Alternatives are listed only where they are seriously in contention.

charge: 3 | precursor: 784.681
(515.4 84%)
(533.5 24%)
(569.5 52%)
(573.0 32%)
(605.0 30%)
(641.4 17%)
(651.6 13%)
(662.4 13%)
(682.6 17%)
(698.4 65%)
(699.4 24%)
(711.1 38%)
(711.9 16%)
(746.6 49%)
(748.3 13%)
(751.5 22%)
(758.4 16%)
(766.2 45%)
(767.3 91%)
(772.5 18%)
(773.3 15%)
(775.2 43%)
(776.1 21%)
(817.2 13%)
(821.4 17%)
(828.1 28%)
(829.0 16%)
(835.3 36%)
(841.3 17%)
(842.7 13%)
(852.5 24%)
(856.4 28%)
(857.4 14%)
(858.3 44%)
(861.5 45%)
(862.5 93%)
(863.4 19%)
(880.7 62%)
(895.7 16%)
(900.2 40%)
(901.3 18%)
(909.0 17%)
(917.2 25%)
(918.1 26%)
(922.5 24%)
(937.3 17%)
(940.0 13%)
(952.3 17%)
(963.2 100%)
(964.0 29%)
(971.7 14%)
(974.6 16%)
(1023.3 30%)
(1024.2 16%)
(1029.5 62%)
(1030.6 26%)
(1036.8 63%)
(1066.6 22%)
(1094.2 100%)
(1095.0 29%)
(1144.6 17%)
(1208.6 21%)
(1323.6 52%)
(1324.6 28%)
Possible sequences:
#1 VPEPAAGEGEEAADPAYGGRFDF | 0.99
Mods: none | Intensity explained: 51% | Backbone bonds with an ion: 14 of 22 | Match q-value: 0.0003 | Residues the ladder does not order: V1-E8, G19-R20
Labelled peaks:
ion	m/z
b20(2+)	963.2
b22(2+)	1094.2
y9(2+)	515.4
y6	698.4
b21(2+)	1036.8
y9	1029.5
b14	1323.6
b12(2+)	569.5
b16(2+)	746.6
y7	861.5
b15(2+)	711.1
y10(2+)	573.0
b13(2+)	605.0
b14 13C	1324.6
b17(2+)	828.1
b18(2+)	856.4
y9 13C	1030.6
y6 13C	699.4
b8	751.5
b11	1066.6
b13	1208.6
y10	1144.6
y5	641.4
b10	937.3
y14(2+)	773.3
b14(2+)	662.4

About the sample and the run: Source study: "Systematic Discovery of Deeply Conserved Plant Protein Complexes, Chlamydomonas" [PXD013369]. Derived from Chlamydomonas reinhardtii. Sample details: run type: fraction series; strain: UTEX 2337 (cell wall-less); material: whole cells; extract: nuclear extract (CelLytic PN kit); method: size exclusion fractionation (BioSep-SEC-s4000), Orbitrap Fusion; fraction: 34. For digestion, trypsin was used. Fragment m/z values are accurate only to about 0.5.